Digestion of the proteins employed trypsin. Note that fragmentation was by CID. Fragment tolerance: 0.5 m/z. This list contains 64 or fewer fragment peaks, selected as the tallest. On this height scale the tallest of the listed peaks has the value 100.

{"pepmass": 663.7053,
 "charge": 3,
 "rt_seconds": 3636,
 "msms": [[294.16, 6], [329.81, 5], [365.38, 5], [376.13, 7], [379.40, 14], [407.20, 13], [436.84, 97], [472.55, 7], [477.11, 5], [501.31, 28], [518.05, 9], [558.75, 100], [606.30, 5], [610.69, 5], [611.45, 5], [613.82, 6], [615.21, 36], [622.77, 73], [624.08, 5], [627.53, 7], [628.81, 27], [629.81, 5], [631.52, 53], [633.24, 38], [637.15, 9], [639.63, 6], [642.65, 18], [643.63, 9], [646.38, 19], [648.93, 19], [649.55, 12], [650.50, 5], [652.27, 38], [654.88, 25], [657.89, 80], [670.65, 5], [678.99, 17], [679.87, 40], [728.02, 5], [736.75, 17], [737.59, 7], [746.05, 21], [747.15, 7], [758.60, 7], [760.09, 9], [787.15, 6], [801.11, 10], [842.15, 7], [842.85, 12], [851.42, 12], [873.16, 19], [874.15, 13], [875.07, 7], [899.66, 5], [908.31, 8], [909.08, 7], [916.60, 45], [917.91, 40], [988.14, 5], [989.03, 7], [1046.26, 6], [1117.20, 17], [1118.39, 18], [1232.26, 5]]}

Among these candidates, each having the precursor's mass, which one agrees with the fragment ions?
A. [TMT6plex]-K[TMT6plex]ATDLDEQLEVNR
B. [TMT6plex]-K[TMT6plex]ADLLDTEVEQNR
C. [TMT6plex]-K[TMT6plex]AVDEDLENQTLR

Answer: C
b and y ion matches: 11 for A, 6 for B and 18 for C.

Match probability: 99%
Marked peaks: 294.16 [b1++], 379.40 [b3++], 436.84 [b4++ or y7++], 501.31 [b5++], 558.75 [b6++], 606.30 [b7-H2O++], 615.21 [b7++], 670.65 [b8-H2O++], 679.87 [b8++], 736.75 [b9++], 760.09 [y6+], 801.11 [b10++], 842.85 [b11-NH3++ or b11-H2O++], 851.42 [b11++], 873.16 [y7+], 874.15 [y7+ iso1], 908.31 [b12++], 988.14 [y8+], 1117.20 [y9+], 1232.26 [y10+]